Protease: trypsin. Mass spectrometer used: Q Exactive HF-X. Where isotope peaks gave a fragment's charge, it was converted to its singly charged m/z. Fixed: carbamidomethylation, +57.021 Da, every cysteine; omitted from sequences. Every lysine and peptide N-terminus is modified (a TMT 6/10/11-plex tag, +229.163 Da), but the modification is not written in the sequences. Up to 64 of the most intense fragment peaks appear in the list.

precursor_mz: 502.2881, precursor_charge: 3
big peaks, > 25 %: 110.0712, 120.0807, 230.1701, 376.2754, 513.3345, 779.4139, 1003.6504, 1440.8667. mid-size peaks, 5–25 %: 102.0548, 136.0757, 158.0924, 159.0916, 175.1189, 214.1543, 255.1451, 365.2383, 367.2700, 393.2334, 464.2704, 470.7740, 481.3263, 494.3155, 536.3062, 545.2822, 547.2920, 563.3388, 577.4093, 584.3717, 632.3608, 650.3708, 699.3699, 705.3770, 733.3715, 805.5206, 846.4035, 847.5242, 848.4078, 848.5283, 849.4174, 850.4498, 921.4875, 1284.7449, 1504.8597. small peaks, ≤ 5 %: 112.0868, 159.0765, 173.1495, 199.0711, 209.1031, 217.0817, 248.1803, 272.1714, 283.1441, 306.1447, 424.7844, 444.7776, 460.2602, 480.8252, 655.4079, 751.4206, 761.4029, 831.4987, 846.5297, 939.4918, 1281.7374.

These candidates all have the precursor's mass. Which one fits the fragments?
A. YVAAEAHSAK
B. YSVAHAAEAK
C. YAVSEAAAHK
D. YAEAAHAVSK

Option C: YAVSEAAAHK.

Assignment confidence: 0.99
Ions assigned:
mz,ion
230.1701,tag ion
376.2754,y(1)
513.3345,y(2)
110.0712,immonium H
779.4139,b(5)
584.3717,y(3)
563.3388,b(3)
136.0757,immonium Y
464.2704,b(2)
850.4498,b(6)
650.3708,b(4)
921.4875,b(7)
632.3608,b(4)-H2O
102.0548,immonium E
365.2383,a(1)
393.2334,b(1)
1504.8597,precursor
761.4029,b(5)-H2O
751.4206,a(5)
655.4079,y(4)